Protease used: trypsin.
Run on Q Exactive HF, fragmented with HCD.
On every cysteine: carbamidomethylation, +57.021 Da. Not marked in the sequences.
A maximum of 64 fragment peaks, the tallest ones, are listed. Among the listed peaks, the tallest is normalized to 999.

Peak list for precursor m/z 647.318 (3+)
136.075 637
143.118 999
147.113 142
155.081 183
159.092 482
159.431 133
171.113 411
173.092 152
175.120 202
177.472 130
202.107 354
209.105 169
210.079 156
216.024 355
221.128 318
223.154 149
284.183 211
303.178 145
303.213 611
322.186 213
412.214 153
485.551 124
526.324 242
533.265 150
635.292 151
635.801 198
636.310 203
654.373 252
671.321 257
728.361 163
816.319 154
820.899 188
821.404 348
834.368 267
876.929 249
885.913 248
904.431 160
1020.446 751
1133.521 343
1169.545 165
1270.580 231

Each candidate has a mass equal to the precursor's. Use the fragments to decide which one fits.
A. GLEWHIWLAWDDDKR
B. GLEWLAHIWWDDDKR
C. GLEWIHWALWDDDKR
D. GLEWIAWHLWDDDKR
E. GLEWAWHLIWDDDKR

Candidate B.

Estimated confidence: 99%
Fragment assignments: y1+ 175.12 | y2+ 303.21 | y4+ 533.27 | y6+ 834.37 | y7+ 1020.45 | y8+ 1133.52 | y9+ 1270.58 | y9++ 635.80 | y10++ 671.32 | y12++ 820.90 | b2+ 171.11 | a2+ 143.12 | int. AH 209.11 | int. LAH 322.19 | imm(W) 159.09 | y12++ isotope 821.40